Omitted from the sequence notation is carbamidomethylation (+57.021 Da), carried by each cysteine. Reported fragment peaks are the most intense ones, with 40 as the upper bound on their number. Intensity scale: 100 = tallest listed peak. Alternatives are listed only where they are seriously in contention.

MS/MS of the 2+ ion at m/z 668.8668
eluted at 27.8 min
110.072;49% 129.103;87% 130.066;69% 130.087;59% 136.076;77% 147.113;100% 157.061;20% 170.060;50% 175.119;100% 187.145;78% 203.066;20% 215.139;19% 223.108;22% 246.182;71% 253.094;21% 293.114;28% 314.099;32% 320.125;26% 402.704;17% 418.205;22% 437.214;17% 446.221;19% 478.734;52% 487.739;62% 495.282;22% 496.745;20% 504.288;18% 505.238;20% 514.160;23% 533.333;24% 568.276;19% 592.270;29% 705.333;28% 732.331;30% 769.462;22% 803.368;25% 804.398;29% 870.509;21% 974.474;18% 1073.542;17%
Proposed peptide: TLDHTHVSTVVK 99%
Modified residues: none
Share of listed intensity explained: 56%
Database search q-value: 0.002
Precursor neutral mass: 1335.719 Da
Assignments:
110.072;49% [imm H] 129.103;87% [y1-H2O] 130.066;69% [?] 130.087;59% [y1-NH3] 136.076;77% [?] 147.113;100% [y1] 157.061;20% [?] 170.060;50% [?] 175.119;100% [?] 187.145;78% [a2] 203.066;20% [?] 215.139;19% [b2] 223.108;22% [?] 246.182;71% [y2] 253.094;21% [internal DH] 293.114;28% [?] 314.099;32% [?] 320.125;26% [?] 402.704;17% [b7 2+] 418.205;22% [?] 437.214;17% [b8-H2O 2+] 446.221;19% [b8 2+] 478.734;52% [?] 487.739;62% [b9-H2O 2+] 495.282;22% [y9-H2O 2+] 496.745;20% [b9 2+] 504.288;18% [y9 2+] 505.238;20% [?] 514.160;23% [?] 533.333;24% [y5] 568.276;19% [b5] 592.270;29% [?] 705.333;28% [b6] 732.331;30% [?] 769.462;22% [y7] 803.368;25% [?] 804.398;29% [b7] 870.509;21% [y8] 974.474;18% [b9-H2O] 1073.542;17% [b10-H2O]

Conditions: The sample material stems from Arabidopsis thaliana. Enzyme: trypsin. Acquisition details: instrument Q Exactive HF-X, fragmentation HCD.